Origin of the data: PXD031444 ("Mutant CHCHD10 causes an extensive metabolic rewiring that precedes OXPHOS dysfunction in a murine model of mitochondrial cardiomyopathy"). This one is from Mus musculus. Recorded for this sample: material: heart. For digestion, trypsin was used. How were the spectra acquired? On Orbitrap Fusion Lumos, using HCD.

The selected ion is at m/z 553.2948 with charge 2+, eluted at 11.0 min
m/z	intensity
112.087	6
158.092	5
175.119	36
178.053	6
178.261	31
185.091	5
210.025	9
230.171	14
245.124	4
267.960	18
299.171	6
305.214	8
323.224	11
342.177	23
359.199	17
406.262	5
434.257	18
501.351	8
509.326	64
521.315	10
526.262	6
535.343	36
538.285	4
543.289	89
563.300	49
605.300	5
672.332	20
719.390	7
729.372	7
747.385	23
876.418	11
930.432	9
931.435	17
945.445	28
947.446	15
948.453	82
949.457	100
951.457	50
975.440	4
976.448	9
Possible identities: {"[TMTpro]-EEPSPSR": 0.95}
Modified residues: a TMTpro tag on the N-terminus
Theoretical neutral mass: 1104.5736 Da
Intensity explained: 35%
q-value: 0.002
From protein: Adenylyl cyclase-associated protein 2 (Cap2, Q9CYT6)
Position in protein: 254-260
Taxon: Mus musculus
Residues the ladder does not order: P3-S4, P5-S6
Interpreted peaks: 112.087 (immonium R-NH3); 158.092 (y1-NH3); 175.119 (y1); 245.124 (y2-NH3); 305.214 (intact tag); 342.177 (y3-NH3); 406.262 (a1); 434.257 (b1); 526.262 (y5-NH3); 543.289 (y5); 563.300 (b2); 672.332 (y6); 719.390 (a4); 729.372 (b4-H2O); 747.385 (b4)